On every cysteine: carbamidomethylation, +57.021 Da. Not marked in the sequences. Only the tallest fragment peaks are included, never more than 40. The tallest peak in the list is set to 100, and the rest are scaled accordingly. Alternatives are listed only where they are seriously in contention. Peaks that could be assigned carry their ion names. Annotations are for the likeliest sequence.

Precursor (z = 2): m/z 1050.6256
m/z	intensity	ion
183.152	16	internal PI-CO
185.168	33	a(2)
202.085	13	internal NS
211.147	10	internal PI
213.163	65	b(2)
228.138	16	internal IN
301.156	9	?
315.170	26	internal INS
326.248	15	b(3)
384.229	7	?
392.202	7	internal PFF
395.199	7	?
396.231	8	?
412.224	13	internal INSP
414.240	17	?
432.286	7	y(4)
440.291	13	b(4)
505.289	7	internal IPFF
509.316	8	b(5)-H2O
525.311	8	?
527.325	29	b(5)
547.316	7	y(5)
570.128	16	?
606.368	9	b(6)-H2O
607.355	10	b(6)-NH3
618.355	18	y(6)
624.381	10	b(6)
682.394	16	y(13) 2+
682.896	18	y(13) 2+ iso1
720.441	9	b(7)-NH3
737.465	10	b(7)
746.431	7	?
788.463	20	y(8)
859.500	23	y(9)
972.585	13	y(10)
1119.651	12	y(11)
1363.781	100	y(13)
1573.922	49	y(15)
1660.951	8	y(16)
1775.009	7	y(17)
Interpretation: VIINSPIPFFIAGIADTLAK, firm
Monoisotopic mass: 2099.2031 Da; Mass error: +16.0 ppm; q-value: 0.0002; Observed mass: 2099.237 Da; Residues whose order the peaks leave open: V1-I2, P8-F9, G13-I14, T17-K20

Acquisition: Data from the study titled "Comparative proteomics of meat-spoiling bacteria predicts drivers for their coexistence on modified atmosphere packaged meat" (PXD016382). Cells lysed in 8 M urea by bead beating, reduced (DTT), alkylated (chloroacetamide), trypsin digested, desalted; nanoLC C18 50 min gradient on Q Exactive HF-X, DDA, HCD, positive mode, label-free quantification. Experimental condition: material: bacterial cells; medium: meat simulation medium; time: exponential growth phase. Digestion: trypsin. How were the spectra acquired? On Q Exactive HF-X, using HCD.